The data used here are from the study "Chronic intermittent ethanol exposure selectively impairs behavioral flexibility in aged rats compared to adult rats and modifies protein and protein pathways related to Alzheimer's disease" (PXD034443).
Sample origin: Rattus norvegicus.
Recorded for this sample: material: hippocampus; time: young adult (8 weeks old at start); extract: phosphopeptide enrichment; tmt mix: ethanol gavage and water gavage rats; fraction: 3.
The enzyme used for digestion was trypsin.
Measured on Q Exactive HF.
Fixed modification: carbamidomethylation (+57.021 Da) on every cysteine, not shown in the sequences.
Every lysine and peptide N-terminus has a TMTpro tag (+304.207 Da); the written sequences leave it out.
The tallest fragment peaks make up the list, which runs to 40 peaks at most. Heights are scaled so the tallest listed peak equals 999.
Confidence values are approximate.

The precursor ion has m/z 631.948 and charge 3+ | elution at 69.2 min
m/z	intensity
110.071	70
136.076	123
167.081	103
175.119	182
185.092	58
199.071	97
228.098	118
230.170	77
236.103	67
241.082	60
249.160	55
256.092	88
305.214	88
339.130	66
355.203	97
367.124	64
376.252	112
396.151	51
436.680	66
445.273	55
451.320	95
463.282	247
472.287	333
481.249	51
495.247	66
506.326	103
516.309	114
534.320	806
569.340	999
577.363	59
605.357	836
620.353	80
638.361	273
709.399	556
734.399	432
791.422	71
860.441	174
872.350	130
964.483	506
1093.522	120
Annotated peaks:
ion	m/z
y1	175.119
y4	472.287
y5	569.340
b1	376.252
b2	463.282
b3	534.320
b4	605.357
b5	734.399
b6	791.422
y6-H3PO4	638.361
y7-H3PO4	709.399
y7-H3PO4²⁺	355.203
b2-H2O	445.273
b3-H2O	516.309
b7-H3PO4	860.441
a3	506.326
a4	577.363
int PS-H2O	167.081
int PS	185.092
whole tag	305.214
Sequence: ASAAEGS(+79.97)EAS(+79.97)PPSLR, 0.99
Molecular formula: C66[13C]7H123N19[15N]2O33P2; Monoisotopic mass: 1892.8243 Da; Matched intensity: 74%; Protein: Kelch repeat and BTB domain containing 11 (Kbtbd11, D4A5J1); Position in protein: 61-75; Neutral mass: 1892.822 Da